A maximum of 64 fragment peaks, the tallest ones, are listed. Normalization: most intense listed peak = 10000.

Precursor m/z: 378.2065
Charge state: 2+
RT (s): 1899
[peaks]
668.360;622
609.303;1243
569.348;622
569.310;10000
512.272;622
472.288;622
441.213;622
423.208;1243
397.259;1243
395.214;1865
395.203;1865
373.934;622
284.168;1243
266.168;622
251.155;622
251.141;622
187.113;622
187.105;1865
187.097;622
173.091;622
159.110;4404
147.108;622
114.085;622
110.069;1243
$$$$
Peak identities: 110.069 H immonium, 159.110 a2, 187.105 b2, 284.168 y2, 397.259 y3, 569.310 y5, 609.303 b6, 668.360 y6
ID: SVGDLHK 99%
Calculated monoisotopic mass: 754.3974 Da; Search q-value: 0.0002

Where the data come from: The sample was taken from Chlamydomonas reinhardtii. The peptides come from proteins digested with trypsin. Instrument = TripleTOF 5600.